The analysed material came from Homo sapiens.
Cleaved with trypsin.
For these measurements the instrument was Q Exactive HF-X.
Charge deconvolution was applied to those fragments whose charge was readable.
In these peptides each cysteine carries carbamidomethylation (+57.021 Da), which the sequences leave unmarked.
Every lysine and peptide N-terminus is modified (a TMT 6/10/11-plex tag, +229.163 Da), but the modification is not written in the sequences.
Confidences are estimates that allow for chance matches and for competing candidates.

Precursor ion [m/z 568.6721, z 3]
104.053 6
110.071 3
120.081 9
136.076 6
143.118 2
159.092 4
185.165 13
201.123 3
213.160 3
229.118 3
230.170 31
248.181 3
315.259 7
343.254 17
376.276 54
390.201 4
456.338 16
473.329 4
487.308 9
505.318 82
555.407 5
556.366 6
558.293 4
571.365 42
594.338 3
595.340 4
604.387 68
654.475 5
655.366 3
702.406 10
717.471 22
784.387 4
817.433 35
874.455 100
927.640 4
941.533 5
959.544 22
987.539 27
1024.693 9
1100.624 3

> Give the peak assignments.
mz,ion
376.276,y1
505.318,y2
604.387,y3
717.471,y4
343.254,b1
456.338,b2
571.365,b3
702.406,b4
817.433,b5
874.455,b6
987.539,b7
1100.624,b8
487.308,y2-H2O
315.259,a1
959.544,a7
185.165,internal-IV-CO
201.123,internal-LD-CO
213.160,internal-IV
229.118,internal-LD
104.053,Imm-M
230.170,whole tag

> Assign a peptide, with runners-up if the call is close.
LLDMDGIIVEK (confident, 99%)

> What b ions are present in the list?
b1, b2, b3, b4, b5, b6, b7 and b8.

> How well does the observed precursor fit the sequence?
Against the calculated m/z of 568.6721, the error is 0.0 ppm.

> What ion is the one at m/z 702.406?
The peak at m/z 702.406 is assigned to b4, which represents the first 4 residues (LLDM), charge 1+.